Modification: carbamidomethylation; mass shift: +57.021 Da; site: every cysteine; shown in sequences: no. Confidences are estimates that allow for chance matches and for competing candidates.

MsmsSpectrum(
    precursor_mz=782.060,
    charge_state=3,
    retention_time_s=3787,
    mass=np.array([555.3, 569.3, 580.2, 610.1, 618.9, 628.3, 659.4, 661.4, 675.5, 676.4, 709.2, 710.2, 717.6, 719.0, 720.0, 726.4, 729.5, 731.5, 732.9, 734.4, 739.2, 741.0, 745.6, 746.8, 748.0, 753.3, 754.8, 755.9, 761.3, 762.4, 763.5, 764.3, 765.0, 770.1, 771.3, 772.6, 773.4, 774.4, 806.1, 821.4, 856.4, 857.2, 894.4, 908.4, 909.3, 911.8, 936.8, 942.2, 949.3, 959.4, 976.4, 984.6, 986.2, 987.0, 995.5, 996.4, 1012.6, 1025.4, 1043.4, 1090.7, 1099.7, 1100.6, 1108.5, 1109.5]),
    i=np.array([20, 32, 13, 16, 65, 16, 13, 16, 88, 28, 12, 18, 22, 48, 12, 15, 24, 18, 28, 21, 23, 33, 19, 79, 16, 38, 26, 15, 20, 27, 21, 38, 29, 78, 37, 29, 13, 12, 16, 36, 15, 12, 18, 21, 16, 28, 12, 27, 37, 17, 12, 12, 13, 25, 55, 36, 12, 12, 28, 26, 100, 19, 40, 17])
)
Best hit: CVAVHPTQPFVLSSSDDMLIK, firm, 99%
Modifications: only the fixed ones
Elemental formula: C103H166N26O32S2
Calculated mass: 2343.1603 Da
Explained intensity: 38%
Cleavages seen: 8 of 20
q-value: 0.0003
Neutral mass: 2343.158 Da
Peak assignments:
ion	m/z
b10++	569.3
b11++	618.9
b12++	675.5
b13++	719.0
y13++	726.4
y6	734.4
b14++	762.4
b15++	806.1
y7	821.4
y8	908.4
y8 iso1	909.3
y9	995.5
y9 iso1	996.4
y19++ or b19++	1043.4
b20++	1099.7
y10	1108.5
y10 iso1	1109.5

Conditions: The proteins underwent trypsin digestion. The fragments were produced by CID. Fragment masses are of low resolution, good to about 0.5 m/z.